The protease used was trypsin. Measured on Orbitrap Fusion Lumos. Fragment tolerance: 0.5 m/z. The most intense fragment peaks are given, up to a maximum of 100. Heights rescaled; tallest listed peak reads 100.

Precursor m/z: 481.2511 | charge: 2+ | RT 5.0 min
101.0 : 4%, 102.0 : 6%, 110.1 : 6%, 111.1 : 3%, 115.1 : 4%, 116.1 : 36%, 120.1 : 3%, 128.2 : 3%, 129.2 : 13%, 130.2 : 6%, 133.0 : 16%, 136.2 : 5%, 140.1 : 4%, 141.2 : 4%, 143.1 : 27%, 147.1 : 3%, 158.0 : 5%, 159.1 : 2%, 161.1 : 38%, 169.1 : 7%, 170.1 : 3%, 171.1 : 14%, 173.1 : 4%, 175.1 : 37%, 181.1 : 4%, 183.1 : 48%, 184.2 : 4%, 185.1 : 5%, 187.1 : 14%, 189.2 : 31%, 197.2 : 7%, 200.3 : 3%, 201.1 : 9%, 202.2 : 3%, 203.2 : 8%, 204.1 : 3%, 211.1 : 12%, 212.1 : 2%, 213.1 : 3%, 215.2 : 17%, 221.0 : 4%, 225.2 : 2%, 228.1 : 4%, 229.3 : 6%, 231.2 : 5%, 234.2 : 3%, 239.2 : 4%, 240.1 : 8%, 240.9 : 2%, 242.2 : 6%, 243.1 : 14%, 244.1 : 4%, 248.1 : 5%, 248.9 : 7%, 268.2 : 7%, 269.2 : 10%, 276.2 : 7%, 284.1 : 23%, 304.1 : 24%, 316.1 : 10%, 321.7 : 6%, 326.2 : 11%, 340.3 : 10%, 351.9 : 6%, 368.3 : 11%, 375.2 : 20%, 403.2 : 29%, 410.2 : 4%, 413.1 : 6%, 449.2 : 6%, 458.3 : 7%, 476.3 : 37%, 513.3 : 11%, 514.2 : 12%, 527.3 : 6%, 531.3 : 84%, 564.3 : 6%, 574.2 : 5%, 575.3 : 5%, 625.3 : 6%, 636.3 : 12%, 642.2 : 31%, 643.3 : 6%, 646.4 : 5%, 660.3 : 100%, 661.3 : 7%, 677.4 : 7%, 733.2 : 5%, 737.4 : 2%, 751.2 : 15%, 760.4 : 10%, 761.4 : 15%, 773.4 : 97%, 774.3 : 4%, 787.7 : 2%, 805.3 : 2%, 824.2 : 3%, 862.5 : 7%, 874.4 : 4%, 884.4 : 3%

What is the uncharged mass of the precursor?
By the relation M = (m/z − 1.00728) × 2, M is 960.488 Da.

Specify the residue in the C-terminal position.
Arginine, i.e. R.

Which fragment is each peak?
a2 (161.1), b2-H2O (171.1), y1 (175.1), b2 (189.2), b3-H2O (284.1), y2 (304.1), y3 (403.2), b4-H2O (413.1), y4-H2O (513.3), y4-NH3 (514.2), y4 (531.3), y5 (660.3), y5 isotope (661.3), y6 (773.4), y6 isotope (774.3), y7 (874.4)

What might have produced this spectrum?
{"STLEQVER": 0.99}

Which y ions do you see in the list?
y1, y2, y3, y4, y5, y6 and y7.

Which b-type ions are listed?
b2.

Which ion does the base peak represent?
The peak at m/z 660.3 belongs to y5, i.e. the last 5 residues (EQVER), charge 1+.

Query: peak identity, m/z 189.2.
At m/z 189.2: b2, corresponding to the first 2 residues (ST), charge 1+.